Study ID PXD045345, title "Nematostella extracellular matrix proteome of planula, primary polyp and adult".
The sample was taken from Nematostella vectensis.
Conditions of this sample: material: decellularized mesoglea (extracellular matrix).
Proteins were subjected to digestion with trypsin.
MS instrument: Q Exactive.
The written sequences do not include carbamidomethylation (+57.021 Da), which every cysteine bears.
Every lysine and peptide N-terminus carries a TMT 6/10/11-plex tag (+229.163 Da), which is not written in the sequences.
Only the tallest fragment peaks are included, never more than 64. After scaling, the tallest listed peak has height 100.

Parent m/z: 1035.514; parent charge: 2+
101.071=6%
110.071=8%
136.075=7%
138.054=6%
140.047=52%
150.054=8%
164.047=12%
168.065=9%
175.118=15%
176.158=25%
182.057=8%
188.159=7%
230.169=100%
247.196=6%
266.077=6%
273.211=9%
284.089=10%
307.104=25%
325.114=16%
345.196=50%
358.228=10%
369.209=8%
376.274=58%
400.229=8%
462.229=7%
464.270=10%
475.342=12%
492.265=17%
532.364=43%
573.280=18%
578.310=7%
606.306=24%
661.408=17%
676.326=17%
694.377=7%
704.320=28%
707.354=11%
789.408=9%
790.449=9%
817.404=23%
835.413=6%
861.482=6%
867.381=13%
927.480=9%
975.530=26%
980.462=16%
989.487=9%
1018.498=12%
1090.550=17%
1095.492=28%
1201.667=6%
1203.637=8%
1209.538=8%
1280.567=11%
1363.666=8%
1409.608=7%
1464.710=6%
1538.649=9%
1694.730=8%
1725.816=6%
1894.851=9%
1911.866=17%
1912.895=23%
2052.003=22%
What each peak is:
* 230.169 = cleaved tag
* 345.196 = b1
* 376.274 = y1
* 464.270 = a2
* 475.342 = y2
* 492.265 = b2
* 532.364 = y3
* 578.310 = a3
* 606.306 = b3
* 661.408 = y4
* 707.354 = b4
* 790.449 = y5
* 861.482 = y6
* 867.381 = b5
* 975.530 = y7
* 980.462 = b6
* 1090.550 = y8
* 1095.492 = b7
* 1203.637 = y9
* 1209.538 = b8
* 1280.567 = b9
* 1363.666 = y10
* 1409.608 = b10
* 1464.710 = y11
* 1538.649 = b11
* 1694.730 = b13
* 1725.816 = y13
Suggested sequence: DFNTCIDNAEEGVK
Confidence: confident
PTMs: only the fixed ones
Calculated monoisotopic mass: 2069.0141 Da
Explained intensity: 53%
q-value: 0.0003
Protein: Uncharacterized protein (NEMVEDRAFT_v1g246327, A7SN78)
Organism: Nematostella vectensis
Neutral mass: 2069.013 Da
Order not fixed by the main ion series: none